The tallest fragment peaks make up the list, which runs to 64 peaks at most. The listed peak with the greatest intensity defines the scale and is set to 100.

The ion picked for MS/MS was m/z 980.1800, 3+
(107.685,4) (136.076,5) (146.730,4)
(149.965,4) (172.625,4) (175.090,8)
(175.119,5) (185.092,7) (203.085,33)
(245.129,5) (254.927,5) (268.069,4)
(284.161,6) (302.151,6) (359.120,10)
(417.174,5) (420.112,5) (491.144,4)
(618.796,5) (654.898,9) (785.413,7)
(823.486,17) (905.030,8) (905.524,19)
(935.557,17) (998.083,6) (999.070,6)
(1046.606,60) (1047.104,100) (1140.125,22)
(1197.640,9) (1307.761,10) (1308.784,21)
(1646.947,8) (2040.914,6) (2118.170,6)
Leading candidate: MAVDQDWPSVYPVAAPFKPSAVPLPVR with an M+1 precursor [0.70]; alternatively MAVDQ(deam)DWPSVYPVAAPFKPSAVPLPVR [0.15]
Species: Homo sapiens
Ion assignments (top candidate):
1047.10 → y20 2+ isotope
1046.61 → y20 2+
203.09 → b2
905.52 → y17 2+ isotope
823.49 → y16 2+
935.56 → y9
1307.76 → y12
359.12 → int(DQD)
175.09 → a2
905.03 → y17 2+
302.15 → b3
284.16 → int(PSV)
998.08 → y19 2+
417.17 → b4
175.12 → y1
136.08 → imm Y

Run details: Organism(s): Homo sapiens. Conditions of this sample: material: prostate tissue, formalin-fixed paraffin-embedded; method: Super-SILAC spike-in standard, SAX fractionation, Q Exactive; extract: whole cell protein extract, FASP digest. Peptides were produced with trypsin as the protease. Fragmentation = HCD.